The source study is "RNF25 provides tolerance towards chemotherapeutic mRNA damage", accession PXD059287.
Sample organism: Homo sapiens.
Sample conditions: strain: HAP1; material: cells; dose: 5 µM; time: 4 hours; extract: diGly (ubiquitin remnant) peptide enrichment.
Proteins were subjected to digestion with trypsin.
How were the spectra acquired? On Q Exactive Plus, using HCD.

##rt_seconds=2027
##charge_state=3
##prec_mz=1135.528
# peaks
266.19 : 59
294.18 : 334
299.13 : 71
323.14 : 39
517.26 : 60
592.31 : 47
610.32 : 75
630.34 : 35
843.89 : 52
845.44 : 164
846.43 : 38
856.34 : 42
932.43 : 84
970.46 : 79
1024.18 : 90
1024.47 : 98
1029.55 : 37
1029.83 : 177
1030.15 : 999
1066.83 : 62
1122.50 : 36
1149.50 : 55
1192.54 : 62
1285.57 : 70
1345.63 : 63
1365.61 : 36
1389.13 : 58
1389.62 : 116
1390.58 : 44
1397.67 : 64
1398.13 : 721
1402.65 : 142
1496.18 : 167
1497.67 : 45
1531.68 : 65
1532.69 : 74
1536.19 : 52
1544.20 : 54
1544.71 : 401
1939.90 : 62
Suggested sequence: TSQPPVPQGEAEEDSQGK[Label:13C(6)15N(2)]EGPSGSGDSQLSASSR[Label:13C(6)15N(4)] (prob. 0.90)
Mods: a heavy SILAC label on K18 and a heavy SILAC label on R34
Theoretical neutral mass: 3403.5367 Da
Matched intensity: 79%
Bonds covered: 13 of 33
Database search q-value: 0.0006
Protein: General transcription factor 3C polypeptide 1 (GTF3C1, Q12789)
Protein positions: 725-758
Protein's organism: Homo sapiens
Measured neutral mass: 3403.562 Da
Identified fragments:
517.26 y5
630.34 y6
845.44 y8
1345.63 y14
1402.65 y15
1531.68 y16
1939.90 y20
970.46 y20^2
1192.54 y24^2
1285.57 y26^2
1398.13 y28^2
1496.18 y30^2
1544.71 y31^2
1030.15 y31^3
610.32 b6
1122.50 b22^2
1389.13 y28-H2O^2
1389.62 y28-NH3^2
1536.19 y31-NH3^2
299.13 b3-H2O
592.31 b6-H2O
294.18 internal-PPV
1532.69 y16 M+1